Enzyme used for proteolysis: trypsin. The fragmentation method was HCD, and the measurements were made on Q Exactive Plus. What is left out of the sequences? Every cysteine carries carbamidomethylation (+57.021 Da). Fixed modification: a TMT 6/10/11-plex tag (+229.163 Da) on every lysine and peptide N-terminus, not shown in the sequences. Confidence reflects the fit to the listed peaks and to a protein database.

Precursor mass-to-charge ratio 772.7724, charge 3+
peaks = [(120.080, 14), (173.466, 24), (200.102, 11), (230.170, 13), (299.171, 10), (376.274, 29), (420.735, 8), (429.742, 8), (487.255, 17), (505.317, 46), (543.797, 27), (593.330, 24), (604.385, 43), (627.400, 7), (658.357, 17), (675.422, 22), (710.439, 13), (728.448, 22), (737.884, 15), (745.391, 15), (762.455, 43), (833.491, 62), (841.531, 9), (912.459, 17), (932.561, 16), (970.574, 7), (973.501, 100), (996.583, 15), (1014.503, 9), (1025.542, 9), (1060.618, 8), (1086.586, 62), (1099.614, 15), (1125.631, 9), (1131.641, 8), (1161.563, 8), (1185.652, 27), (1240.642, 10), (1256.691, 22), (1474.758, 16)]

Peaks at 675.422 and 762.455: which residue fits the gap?
For a gap of 87.033, the match is serine (S), with residue mass 87.032.

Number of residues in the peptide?
The peptide has 18 residues.

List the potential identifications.
EGIESLDLVAQVASAVEK
Estimated probability: 0.99

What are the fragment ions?
973.501 (b_7), 1086.586 (b_8), 833.491 (y_6), 505.317 (y_2), 762.455 (y_5), 604.385 (y_3), 376.274 (y_1), 1185.652 (b_9), 675.422 (y_4), 1256.691 (b_10), 658.357 (b_4), 932.561 (y_7), 745.391 (b_5), 230.170 (cleaved tag), 200.102 (AQ internal), 299.171 (VAQ internal), 1060.618 (y_8)

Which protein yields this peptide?
Uncharacterized protein (CTHT_0007400, G0RYP3, Chaetomium thermophilum), residues 920 to 937.

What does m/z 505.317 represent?
At m/z 505.317: y_2, corresponding to the last 2 residues (EK), charge 1+.